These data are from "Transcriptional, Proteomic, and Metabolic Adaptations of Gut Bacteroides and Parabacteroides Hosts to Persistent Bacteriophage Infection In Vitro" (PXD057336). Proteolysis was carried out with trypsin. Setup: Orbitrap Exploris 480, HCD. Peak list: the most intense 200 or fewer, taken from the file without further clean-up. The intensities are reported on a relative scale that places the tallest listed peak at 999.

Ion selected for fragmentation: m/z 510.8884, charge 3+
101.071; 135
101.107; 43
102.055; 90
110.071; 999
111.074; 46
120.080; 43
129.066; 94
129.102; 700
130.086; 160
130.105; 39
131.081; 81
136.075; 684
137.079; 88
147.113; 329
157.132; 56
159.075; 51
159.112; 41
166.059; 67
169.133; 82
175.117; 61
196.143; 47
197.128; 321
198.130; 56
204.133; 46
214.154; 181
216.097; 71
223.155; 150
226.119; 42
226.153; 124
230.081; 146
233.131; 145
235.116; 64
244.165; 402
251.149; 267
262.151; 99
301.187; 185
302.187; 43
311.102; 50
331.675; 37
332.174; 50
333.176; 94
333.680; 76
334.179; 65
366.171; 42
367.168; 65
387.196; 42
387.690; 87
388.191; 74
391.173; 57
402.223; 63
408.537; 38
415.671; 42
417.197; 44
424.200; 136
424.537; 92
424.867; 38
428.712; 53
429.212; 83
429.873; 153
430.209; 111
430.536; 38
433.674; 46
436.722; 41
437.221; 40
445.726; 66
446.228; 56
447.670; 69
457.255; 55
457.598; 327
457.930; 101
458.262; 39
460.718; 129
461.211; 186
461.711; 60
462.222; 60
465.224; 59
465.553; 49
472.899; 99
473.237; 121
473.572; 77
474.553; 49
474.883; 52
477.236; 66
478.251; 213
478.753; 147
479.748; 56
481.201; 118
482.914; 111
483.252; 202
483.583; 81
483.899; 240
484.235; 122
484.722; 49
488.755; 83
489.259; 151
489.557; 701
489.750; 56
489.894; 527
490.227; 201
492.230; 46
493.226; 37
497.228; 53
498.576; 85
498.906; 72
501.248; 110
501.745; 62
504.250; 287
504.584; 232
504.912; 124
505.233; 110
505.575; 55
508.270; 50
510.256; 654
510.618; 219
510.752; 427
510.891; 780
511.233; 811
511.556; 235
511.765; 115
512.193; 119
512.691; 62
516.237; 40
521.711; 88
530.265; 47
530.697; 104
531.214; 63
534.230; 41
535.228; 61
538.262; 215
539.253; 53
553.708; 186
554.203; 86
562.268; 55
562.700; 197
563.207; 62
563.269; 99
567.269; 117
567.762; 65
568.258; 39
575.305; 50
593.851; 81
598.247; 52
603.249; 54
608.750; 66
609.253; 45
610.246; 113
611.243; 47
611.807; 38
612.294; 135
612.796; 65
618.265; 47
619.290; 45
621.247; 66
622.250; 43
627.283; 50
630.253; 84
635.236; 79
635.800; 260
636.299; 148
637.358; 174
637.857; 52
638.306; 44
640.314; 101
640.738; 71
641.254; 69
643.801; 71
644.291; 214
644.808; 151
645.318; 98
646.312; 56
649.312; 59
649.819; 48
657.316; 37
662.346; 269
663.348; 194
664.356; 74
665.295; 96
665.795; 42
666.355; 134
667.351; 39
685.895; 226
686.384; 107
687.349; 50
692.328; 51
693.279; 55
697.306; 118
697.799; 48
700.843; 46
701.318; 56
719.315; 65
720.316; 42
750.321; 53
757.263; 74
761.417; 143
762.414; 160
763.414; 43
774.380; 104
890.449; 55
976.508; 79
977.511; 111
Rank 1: HLDDEM[+15.9949]HETYPK, probability 0.99
Formula: C65H95N17O24S | Calculated mass: 1529.6457 Da | Intensity explained: 32% | Bonds covered: 10 of 11 | Neutral mass: 1529.643 Da | Residues the ladder does not order: T9-Y10
Fragment matches: 110.071 imm(H) | 510.891 precursor+++ | 489.557 precursor-CH4SO+++ | 129.102 y1-H2O | 136.075 imm(Y) | 489.894 precursor-CH4SO+++ iso1 | 244.165 y2 | 147.113 y1 | 251.149 b2 | 490.227 precursor-CH4SO+++ iso2 | 553.708 b9-H2O++ | 461.211 y7++ | 130.086 y1-NH3 | 223.155 a2 | 226.153 y2-H2O | 697.306 y11++ | 481.201 b4 | 610.246 b5 | 774.380 y6 | 102.055 imm(E) | 137.079 imm(Y) iso1 | 387.690 y6++ | 429.212 y7-CH4SO++ | 635.236 b10-H2O++ | 388.191 y6++ iso1 | 447.670 b7++ | 461.711 y7++ iso1 | 693.279 b6-CH4SO | 508.270 y4 | 111.074 imm(H) iso1 | 101.107 imm(K) | 366.171 b3 | 130.105 y1-H2O iso1
Probable co-eluting peptide: QIYM[+15.9949]SQVSNKGEK (3+, m/z 509.92): 333.176 y3 | 662.346 y6 | 761.417 y7 | 976.508 y9